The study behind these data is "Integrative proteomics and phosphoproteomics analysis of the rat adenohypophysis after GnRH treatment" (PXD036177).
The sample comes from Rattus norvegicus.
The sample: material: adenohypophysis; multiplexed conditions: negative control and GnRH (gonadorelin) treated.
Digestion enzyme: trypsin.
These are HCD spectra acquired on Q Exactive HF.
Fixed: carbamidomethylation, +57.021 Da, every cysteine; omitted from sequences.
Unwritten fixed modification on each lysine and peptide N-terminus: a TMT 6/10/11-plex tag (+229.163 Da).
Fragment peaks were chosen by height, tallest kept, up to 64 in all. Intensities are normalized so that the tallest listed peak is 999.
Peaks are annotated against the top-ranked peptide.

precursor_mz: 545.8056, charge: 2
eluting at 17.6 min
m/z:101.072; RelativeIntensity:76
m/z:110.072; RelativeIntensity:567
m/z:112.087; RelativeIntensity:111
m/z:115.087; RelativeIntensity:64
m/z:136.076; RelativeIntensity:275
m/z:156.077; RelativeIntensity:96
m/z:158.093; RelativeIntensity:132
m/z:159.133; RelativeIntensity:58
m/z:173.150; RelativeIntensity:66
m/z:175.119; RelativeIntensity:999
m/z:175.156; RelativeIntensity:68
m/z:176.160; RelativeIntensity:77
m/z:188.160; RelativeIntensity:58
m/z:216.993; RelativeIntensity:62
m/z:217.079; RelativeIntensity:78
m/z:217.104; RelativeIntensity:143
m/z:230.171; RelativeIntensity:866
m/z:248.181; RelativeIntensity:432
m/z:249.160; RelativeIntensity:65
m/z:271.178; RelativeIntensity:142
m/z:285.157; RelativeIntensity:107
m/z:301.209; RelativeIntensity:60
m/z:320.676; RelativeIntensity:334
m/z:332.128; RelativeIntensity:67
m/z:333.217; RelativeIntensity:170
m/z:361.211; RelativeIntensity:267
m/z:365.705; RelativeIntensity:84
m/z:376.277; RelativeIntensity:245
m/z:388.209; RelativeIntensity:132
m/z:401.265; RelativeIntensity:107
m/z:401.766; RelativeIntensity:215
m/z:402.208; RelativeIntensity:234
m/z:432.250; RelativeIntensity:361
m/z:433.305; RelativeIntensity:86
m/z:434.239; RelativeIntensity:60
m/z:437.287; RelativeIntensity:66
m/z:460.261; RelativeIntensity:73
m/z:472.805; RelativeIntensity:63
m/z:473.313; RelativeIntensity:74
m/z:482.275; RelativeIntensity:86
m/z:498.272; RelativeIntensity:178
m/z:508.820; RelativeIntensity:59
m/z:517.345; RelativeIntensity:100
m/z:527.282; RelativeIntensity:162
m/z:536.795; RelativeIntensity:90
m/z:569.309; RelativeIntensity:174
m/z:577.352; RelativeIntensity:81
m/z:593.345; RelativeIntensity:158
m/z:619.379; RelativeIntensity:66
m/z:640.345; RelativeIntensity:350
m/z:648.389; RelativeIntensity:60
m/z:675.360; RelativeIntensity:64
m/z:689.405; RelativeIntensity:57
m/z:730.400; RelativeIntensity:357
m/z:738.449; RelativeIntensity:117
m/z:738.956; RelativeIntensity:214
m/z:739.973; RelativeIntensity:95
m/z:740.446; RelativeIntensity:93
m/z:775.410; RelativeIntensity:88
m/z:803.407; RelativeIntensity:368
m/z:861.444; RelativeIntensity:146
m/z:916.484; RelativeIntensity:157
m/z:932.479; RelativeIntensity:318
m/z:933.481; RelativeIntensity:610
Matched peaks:
ion	m/z
H immonium	110.072
R-NH3 immonium	112.087
Y immonium	136.076
y1-NH3+	158.093
y1+	175.119
tag ion	230.171
y2-NH3+	271.178
b4++	320.676
a1+	333.217
b1+	361.211
y6++	365.705
b5++	402.208
y3-NH3+	434.239
b2+	498.272
b3+	569.309
y5+	593.345
b4+	640.345
y6+	730.400
a5+	775.410
b5+	803.407
Putative IDs:
1) MHAAYIR [98%]
Modified residues: only the fixed ones; Precursor error: +0.9 ppm; Bond coverage: 6 of 6; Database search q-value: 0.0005; Measured neutral mass: 1089.597 Da; Order not shown by the fragments: none